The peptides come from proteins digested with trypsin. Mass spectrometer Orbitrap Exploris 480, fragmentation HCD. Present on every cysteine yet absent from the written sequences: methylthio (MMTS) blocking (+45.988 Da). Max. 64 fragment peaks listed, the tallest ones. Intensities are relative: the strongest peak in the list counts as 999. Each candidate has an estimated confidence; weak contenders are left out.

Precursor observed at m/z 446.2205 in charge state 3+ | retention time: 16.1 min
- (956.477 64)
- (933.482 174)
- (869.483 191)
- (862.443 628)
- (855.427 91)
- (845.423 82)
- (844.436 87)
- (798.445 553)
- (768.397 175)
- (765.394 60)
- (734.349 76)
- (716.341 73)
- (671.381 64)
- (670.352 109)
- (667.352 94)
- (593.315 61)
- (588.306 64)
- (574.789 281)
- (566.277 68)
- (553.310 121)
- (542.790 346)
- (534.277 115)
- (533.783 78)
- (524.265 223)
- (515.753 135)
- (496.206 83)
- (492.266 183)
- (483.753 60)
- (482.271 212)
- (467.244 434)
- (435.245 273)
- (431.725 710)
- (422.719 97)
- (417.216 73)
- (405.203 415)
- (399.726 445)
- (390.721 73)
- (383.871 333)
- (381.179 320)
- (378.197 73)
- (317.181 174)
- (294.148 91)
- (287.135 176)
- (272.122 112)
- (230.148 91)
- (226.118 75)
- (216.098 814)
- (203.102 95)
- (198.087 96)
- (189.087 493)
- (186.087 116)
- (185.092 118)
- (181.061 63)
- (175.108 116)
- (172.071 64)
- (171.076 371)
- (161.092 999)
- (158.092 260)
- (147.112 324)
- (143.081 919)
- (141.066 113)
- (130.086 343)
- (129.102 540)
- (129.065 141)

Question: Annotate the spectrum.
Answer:
- y1, 147.112
- y2, 294.148
- y3, 381.179
- y4, 496.206
- y6, 765.394
- y7, 862.443
- y7^2, 431.725
- y8, 933.482
- y8^2, 467.244
- y9^2, 524.265
- y10^2, 574.789
- b2, 189.087
- b9, 956.477
- y1-18, 129.102
- y1-17, 130.086
- y2-64, 230.148
- y3-64, 317.181
- y5-64, 588.306
- y7-64, 798.445
- y7-18, 844.436
- y7-17, 845.423
- y7-64^2, 399.726
- y7-18^2, 422.719
- y8-64, 869.483
- y8-64^2, 435.245
- y9-64^2, 492.266
- y9-17^2, 515.753
- y10-64^2, 542.790
- y10-17^2, 566.277
- b2-18, 171.076
- b3-18, 272.122
- a2, 161.092
- int. NA-28, 158.092
- int. TT-28, 175.108
- int. TT-18, 185.092
- int. NA, 186.087
- int. TN-18, 198.087
- int. TT, 203.102
- int. TN, 216.098
- int. TNA, 287.135
- int. PIRN(+0.98), 482.271
- int. PIRN(+0.98)SM(+15.99), 716.341

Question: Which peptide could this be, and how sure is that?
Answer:
1. STTNAPIRN(+0.98)SM(+15.99)K (very high)